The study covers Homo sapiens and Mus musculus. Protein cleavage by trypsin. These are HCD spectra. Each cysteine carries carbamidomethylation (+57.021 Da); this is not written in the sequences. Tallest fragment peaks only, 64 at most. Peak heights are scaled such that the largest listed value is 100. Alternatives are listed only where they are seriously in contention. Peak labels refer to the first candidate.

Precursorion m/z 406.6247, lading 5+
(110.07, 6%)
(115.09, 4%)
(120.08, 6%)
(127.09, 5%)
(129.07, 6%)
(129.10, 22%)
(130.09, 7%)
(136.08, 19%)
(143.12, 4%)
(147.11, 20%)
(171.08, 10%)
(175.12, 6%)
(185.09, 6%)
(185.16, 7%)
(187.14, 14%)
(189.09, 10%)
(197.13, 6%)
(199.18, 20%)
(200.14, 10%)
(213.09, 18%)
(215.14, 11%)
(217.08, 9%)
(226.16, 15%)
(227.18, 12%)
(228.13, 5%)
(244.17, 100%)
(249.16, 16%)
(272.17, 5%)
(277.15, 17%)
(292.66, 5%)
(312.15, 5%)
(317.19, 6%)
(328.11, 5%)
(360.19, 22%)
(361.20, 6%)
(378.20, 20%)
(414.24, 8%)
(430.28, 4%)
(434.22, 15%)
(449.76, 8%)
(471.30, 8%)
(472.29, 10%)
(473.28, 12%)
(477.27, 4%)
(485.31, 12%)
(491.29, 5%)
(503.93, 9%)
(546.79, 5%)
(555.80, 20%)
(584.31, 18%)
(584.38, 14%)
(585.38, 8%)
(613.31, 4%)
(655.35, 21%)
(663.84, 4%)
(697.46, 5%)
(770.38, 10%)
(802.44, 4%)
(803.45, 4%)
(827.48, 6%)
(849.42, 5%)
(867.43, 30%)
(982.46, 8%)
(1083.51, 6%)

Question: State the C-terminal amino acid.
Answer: K, lysine.

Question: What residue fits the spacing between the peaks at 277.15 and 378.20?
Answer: The spacing comes out at 101.05. That corresponds to threonine (T), residue mass 101.05.

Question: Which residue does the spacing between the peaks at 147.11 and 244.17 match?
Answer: Spacing 97.06 -> proline (P), residue mass 97.05.

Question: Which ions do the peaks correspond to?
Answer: 129.10 y1-H2O | 130.09 y1-NH3 | 136.08 Imm-Y | 147.11 y1 | 185.09 int. PS | 187.14 int. TL-CO | 189.09 int. TD-CO | 197.13 int. TL-H2O | 213.09 int. DP | 215.14 int. TL | 217.08 int. TD | 226.16 y2-H2O | 244.17 y2 | 249.16 a2 | 277.15 b2 | 328.11 int. DPD | 360.19 b3-H2O | 378.20 b3 | 414.24 y7^2 | 449.76 y8^2 | 473.28 b4-H2O | 477.27 int. YTLV | 491.29 b4 | 546.79 y10-H2O^2 | 555.80 y10^2 | 584.31 int. PSRKD | 613.31 y11^2 | 663.84 y12^2 | 827.48 y7

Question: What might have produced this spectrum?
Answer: LYTLVLTDPDAPSRKDPK, probability 0.99

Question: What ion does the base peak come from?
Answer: Assignment for m/z 244.17: y2, i.e. the last 2 residues (PK), charge 1+.

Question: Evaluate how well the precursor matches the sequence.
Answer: The theoretical value, m/z 406.6251, yields a relative error of -1.0 ppm.

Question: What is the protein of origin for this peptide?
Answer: Phosphatidylethanolamine-binding protein 1 (PEBP1, P30086, Homo sapiens), residues 63 to 80; it is shared, with other genes numbering 1.

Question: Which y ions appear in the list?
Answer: y1, y2, y7, y8, y10, y11 and y12.